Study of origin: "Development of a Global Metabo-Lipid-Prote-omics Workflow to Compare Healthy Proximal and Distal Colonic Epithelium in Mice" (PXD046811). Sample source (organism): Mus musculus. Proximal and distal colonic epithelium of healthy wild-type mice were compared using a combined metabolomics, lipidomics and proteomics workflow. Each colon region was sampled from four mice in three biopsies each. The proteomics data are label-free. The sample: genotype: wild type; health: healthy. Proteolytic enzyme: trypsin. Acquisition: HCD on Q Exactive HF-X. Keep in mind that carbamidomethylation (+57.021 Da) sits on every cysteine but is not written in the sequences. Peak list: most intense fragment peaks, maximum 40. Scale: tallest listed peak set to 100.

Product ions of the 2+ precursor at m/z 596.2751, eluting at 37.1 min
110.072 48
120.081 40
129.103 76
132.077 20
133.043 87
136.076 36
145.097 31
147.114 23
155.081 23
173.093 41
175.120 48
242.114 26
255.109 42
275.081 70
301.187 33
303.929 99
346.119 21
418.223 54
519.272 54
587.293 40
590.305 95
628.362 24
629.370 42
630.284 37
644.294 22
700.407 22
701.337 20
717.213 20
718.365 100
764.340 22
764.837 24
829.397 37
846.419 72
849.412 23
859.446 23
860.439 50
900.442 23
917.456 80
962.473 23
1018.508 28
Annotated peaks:
* 175.12 = y1 +R
* 418.22 = y3 +GW
* 519.27 = y4 +T
* 590.31 = y5 +A
* 718.37 = y6 +Q
* 846.42 = y7 +Q
* 917.46 = y8 +A
* 275.08 = b3 +GGC
* 346.12 = b4 +A
* 701.34 = y6-NH3
* 829.40 = y7-NH3
* 900.44 = y8-NH3
* 133.04 = Imm-C(cam)
Assignment: GGCAQQATGWR
How sure: 90%
Competing matches: none
PTMs: only the fixed ones
Formula: C48H74N18O16S
Precursor error: +8.9 ppm
Intensity explained: 45%
Source protein: RNA binding motif protein 6 (Rbm6, S4R1W5)
Precursor neutral mass: 1190.536 Da
Order not shown by the fragments: G1-C3, G9-W10